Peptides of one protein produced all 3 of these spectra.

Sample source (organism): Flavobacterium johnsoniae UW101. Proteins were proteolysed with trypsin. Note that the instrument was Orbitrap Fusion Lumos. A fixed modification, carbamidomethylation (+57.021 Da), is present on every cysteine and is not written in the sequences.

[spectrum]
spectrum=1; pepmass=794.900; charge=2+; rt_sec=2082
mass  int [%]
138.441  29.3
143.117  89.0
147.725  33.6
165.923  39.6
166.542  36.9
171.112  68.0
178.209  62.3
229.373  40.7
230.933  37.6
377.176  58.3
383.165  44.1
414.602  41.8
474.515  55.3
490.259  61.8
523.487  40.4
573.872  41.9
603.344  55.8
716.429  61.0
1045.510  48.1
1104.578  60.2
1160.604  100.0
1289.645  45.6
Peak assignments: 377.176 is y3, 490.259 is y4, 603.344 is y5, 716.429 is y6, 1160.604 is y10, 1289.645 is y11, 171.112 is b2, 143.117 is a2
Assignment: AVEEGCNIIILSDR [99%]

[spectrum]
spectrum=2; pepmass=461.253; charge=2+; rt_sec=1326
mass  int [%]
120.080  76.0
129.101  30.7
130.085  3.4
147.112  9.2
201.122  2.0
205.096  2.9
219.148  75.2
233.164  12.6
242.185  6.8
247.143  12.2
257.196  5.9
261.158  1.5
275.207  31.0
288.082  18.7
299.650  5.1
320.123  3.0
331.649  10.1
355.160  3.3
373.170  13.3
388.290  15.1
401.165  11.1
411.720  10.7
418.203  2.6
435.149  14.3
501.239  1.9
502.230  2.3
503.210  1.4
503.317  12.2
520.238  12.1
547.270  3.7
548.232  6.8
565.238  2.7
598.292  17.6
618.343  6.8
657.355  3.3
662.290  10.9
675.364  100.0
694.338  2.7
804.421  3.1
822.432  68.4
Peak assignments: 147.112 is y1, 275.207 is y2, 388.290 is y3, 503.317 is y4, 618.343 is y5, 675.364 is y6, 822.432 is y7, 411.720 is y7²⁺, 247.143 is b2, 129.101 is y1-H2O, 130.085 is y1-NH3, 257.196 is y2-H2O, 657.355 is y6-H2O, 804.421 is y7-H2O, 219.148 is a2, 205.096 is FG internal, 242.185 is IK internal, 288.082 is GDD internal, 320.123 is FGD internal, 401.165 is GDDI internal, 435.149 is FGDD internal, 120.080 is imm F
Assignment: VFGDDIKK [99%]

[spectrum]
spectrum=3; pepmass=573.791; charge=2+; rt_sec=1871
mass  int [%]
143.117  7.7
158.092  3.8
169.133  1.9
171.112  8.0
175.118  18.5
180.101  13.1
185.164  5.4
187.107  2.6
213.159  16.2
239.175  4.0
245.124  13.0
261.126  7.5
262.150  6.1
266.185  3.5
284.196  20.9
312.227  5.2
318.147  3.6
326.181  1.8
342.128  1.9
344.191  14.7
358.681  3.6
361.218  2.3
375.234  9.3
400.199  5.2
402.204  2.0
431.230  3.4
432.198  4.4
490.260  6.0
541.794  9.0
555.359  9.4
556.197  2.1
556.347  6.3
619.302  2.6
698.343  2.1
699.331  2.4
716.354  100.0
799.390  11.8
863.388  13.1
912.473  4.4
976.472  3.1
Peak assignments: 175.118 is y1, 262.150 is y2, 375.234 is y3, 490.260 is y4, 619.302 is y5, 716.354 is y6, 358.681 is y6²⁺, 863.388 is y7, 432.198 is y7²⁺, 976.472 is y8, 171.112 is b2, 284.196 is b3, 431.230 is b4, 158.092 is y1-NH3, 245.124 is y2-NH3, 698.343 is y6-H2O, 699.331 is y6-NH3, 799.390 is y7-CH4SO, 400.199 is y7-CH4SO²⁺, 912.473 is y8-CH4SO, 266.185 is b3-H2O, 143.117 is a2, 541.794 is p-CH4SO²⁺, 261.126 is LM[+15.9949] internal, 342.128 is PED internal
Assignment: GLLM[+15.9949]PEDISR [99%]

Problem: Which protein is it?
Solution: Glutamate synthase [NADPH] large chain (Fjoh_2161, A5FHX7).